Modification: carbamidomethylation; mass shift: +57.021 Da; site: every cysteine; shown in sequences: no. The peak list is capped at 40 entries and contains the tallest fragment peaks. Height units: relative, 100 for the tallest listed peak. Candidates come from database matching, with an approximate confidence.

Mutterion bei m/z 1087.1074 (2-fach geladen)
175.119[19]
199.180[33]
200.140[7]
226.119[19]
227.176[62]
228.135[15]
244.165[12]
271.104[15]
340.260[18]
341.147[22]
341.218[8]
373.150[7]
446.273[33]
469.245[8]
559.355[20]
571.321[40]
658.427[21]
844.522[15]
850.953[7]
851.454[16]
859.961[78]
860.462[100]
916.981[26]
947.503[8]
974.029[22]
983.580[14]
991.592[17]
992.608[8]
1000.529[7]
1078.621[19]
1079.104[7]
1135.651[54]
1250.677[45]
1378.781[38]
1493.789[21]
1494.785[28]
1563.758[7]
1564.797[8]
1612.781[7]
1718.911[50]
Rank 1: ILLNPQDKDGSFSVVITGLR selected as M+1
Probability: 90%
Modified residues: none | Chemical formula: C97H162N26O30 | Calculated mass: 2171.1950 Da | Observed mass: 2172.200 Da (M+1 peak) | Stretches of unproven order: P5-Q6, S13-V14, T17-L19
Fragment matches:
* 175.12 = y1
* 199.18 = a2
* 200.14 = int. LN-CO
* 226.12 = int. PQ
* 227.18 = b2
* 228.14 = int. LN
* 340.26 = b3
* 341.15 = int. PQD
* 341.22 = int. LLN
* 446.27 = y4
* 469.25 = int. PQDK
* 559.36 = y5
* 658.43 = y6
* 844.52 = y8
* 850.95 = y16-H2O^2
* 851.45 = y16-NH3^2
* 859.96 = y16^2
* 860.46 = y16^2 M+1
* 916.98 = y17^2
* 991.59 = y9
* 1078.62 = y10
* 1135.65 = y11
* 1250.68 = y12
* 1378.78 = y13
* 1493.79 = y14
* 1494.79 = y14 M+1
* 1718.91 = y16

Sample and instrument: Species sampled: Homo sapiens. Sample conditions: material: colon mucosa biopsy; clinical group: rheumatoid arthritis, gastrointestinal healthy; method: label-free LC-MS/MS, Q Exactive Plus, positive DDA. Proteins were proteolysed with trypsin. Note that fragmentation was by HCD.